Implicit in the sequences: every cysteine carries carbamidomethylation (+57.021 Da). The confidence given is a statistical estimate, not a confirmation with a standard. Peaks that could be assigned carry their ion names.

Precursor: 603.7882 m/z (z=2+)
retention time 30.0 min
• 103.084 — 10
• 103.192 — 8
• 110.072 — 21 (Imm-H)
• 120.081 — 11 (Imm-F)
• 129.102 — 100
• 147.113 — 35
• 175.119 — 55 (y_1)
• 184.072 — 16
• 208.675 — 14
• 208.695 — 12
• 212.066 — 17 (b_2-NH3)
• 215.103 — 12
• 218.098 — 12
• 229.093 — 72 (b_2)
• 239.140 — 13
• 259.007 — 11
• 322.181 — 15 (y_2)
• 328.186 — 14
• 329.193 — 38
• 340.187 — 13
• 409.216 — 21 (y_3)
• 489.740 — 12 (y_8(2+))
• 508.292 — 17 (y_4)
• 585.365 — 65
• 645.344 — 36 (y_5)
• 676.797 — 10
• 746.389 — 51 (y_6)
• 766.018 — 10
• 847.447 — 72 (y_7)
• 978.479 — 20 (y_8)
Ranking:
  NNMTTHVSFR	0.99
Modifications: none
Intensity explained: 52%
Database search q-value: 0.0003
Organism: Homo sapiens

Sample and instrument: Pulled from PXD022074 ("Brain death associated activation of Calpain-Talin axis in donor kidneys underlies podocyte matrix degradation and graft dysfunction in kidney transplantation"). The sample analysed here came from Homo sapiens. Conditions of this sample: run type: fraction series; material: kidney cortex biopsy, pooled; fraction: gel slice 06. The proteins underwent trypsin digestion. Run on Q Exactive HF.